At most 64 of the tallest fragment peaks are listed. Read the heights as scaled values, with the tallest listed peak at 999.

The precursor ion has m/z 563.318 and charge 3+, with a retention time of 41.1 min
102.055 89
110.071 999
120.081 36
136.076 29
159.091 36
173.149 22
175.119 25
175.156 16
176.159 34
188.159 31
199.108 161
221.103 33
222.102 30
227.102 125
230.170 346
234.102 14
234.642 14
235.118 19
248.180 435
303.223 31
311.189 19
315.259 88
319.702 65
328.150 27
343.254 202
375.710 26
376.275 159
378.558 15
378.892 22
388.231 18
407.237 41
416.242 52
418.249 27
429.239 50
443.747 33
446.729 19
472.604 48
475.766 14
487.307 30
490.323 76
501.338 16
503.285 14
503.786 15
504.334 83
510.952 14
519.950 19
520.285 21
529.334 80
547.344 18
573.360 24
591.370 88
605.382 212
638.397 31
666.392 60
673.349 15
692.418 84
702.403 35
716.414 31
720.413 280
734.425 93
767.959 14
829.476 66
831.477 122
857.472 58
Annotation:
- 102.055: immonium E
- 110.071: immonium H
- 120.081: immonium F
- 199.108: int. PE-CO
- 227.102: int. PE
- 230.170: intact tag
- 235.118: int. HP
- 315.259: a1
- 328.150: int. PET
- 343.254: b1
- 376.275: y1
- 407.237: y5-H2O 2+
- 416.242: y5 2+
- 429.239: b5 2+
- 475.766: y6-H2O 2+
- 487.307: y2-NH3
- 490.323: b2
- 504.334: y2
- 573.360: b3-H2O
- 591.370: b3
- 605.382: y3
- 673.349: y9 2+
- 692.418: a4
- 702.403: b4-H2O
- 716.414: y4-H2O
- 720.413: b4
- 734.425: y4
- 829.476: a5
- 831.477: y5
- 857.472: b5
Match: (+229.16)-LFTEHPETQK(+229.16) [confident, 99%]
PTMs: a TMT 6/10/11-plex tag on the N-terminus and a TMT 6/10/11-plex tag on K10
Chemical formula: C71[13C]8H124N16[15N]2O22
Calculated monoisotopic mass: 1686.9347 Da
Matched intensity: 73%
Backbone bonds with an ion: 9 of 9
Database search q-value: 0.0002
Precursor neutral mass: 1686.932 Da

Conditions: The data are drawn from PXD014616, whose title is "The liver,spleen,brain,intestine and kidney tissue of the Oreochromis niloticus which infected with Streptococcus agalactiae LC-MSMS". This one is from Oreochromis niloticus niloticus. The digesting enzyme was trypsin. Instrument used: Q Exactive. Fragmentation used: HCD.